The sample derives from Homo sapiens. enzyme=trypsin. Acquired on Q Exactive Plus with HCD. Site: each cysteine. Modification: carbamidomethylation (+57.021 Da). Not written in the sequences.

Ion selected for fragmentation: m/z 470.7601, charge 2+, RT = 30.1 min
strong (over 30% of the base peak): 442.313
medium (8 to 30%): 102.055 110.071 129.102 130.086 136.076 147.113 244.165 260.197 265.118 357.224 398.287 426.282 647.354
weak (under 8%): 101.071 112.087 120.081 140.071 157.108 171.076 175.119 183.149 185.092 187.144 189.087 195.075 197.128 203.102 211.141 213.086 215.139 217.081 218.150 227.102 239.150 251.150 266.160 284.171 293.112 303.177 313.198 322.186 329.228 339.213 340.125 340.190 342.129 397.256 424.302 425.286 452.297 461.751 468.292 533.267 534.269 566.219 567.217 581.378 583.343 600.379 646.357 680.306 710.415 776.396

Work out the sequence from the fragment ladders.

Precursor at m/z 470.7601 and 2+, hence neutral mass 939.506 Da.

From a start of water plus a proton (19.018), the y ions read from the C-terminal end:
y1 147.113: +128.095 = K
y2 284.171: +137.058 = H
y3 397.256: +113.085 = L/I
y4 468.292: +71.036 = A
y5 581.378: +113.086 = L/I
y6 710.415: +129.037 = E
From the end of the y ladder to the whole peptide (MH+): 230.10 = a gap that may be E + T, or M + V (this step gives no order)

What the steps support is [230.10]ELALHK; they leave the rest open. Any L could be I.

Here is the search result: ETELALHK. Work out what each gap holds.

230.10 = ET (calculated 230.090)
Whole peptide: calculated 939.503 Da, measured 939.506.

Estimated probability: 0.99
Marked peaks: 147.113 is y1; 284.171 is y2; 397.256 is y3; 468.292 is y4; 581.378 is y5; 710.415 is y6; 129.102 is y1-H2O; 130.086 is y1-NH3; 266.160 is y2-H2O; 213.086 is b2-H2O; 342.129 is b3-H2O; 776.396 is b7-H2O; 102.055 is a1; 203.102 is a2; 461.751 is parent-H2O 2+; 110.071 is immonium H